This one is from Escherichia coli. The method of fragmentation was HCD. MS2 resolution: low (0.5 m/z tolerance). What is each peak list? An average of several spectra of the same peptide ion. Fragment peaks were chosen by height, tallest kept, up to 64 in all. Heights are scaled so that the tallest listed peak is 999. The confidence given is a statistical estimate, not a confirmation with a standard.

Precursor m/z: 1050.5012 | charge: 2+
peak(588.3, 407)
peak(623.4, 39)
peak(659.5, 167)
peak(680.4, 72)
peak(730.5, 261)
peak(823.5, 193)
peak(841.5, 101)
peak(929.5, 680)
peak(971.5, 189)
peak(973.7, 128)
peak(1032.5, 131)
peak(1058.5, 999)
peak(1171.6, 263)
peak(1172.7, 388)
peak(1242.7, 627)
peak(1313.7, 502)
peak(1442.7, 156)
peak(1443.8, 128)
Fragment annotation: y5+ at 588.3, y6+ at 659.5, y7+ at 730.5, y8-NH3+ or b10-NH3+ at 841.5, y9+ at 929.5, y10+ at 1058.5, y11+ at 1171.6, y12+ at 1242.7, y13+ at 1313.7, y14+ at 1442.7, y14+ M+1 at 1443.8
Putative peptide: AATAGN(deam)GNEAAIEAQAAGVEQR
Probability correct: 0.75
Could also be: AATAGNGN(deam)EAAIEAQAAGVEQR (confidence 0.15)
The doubt is over which residue is modified.
From protein: Fumarate reductase flavoprotein subunit (frdA, P00363); Position in protein: 415-436; Organism: Escherichia coli